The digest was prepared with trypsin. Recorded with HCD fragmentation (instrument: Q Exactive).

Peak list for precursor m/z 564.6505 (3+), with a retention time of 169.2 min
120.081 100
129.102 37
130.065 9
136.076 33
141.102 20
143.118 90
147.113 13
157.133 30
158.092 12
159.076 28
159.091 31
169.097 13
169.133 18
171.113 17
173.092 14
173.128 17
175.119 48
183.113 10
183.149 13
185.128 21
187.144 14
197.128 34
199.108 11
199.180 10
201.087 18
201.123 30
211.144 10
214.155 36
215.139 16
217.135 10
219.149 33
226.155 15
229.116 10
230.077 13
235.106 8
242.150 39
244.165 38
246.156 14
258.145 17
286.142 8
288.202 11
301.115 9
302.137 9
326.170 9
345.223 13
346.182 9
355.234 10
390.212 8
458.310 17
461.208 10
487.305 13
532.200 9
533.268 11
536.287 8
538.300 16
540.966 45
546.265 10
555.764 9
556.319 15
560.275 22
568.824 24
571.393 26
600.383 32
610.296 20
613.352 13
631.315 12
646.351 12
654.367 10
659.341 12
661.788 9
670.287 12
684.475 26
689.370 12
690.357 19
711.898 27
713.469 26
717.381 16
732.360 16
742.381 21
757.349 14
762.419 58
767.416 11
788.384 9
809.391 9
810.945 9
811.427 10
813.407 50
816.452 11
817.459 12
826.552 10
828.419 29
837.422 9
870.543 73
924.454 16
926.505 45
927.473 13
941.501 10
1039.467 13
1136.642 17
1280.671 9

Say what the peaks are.
* 175.12 = y1 +R
* 288.20 = y2 +L
* 742.38 = y6
* 926.51 = y8 +LA
* 1136.64 = y10 +PL
* 568.82 = y10^2
* 171.11 = b1 +[Carbamidomethyl]-I
* 242.15 = b2 +A
* 355.23 = b3 +I
* 158.09 = y1-NH3
* 538.30 = b5-H2O
* 143.12 = a1
* 214.16 = a2
* 302.14 = int(AET)

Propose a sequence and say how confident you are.
[Carbamidomethyl]-IAISNPLLAETSHLR [85%]

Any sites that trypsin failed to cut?
The peptide contains none.